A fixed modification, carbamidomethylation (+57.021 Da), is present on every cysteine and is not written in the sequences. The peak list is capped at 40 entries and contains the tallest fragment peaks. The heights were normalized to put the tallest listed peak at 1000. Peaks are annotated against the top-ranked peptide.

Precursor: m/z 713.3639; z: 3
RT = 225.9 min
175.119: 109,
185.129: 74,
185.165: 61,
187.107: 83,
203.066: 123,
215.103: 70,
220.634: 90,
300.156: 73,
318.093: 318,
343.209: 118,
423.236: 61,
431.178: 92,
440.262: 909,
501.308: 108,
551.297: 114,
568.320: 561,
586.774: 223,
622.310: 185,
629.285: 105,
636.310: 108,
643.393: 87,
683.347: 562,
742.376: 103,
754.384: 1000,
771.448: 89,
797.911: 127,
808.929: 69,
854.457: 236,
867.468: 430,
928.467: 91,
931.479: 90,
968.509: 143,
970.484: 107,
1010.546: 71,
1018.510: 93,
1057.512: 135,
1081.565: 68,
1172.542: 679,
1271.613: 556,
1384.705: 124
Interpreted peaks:
175.12 y1
343.21 y3
440.26 y4
220.63 y4^2+
568.32 y5
683.35 y6
754.38 y7
867.47 y8
1081.57 y10
797.91 y14^2+
854.46 y15^2+
968.51 y17^2+
203.07 b2
318.09 b3
431.18 b4
928.47 b8
1057.51 b9
1172.54 b10
586.77 b10^2+
1271.61 b11
636.31 b11^2+
1384.71 b12
423.24 y4-NH3
551.30 y5-NH3
185.13 internal LA
187.11 internal DV-CO
215.10 internal DV
300.16 internal LAD
Leading candidate: SDDLLDRLEDVLADQPPAR 99%
PTMs: none | Error: +2.2 ppm | Backbone bonds with an ion: 14 of 18 | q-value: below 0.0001

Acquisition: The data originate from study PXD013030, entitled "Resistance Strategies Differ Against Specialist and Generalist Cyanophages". The sample: organism: Synechococcus; treatment: cyanophage infection. Protein cleavage by trypsin. Instrument and fragmentation method: Q Exactive, HCD.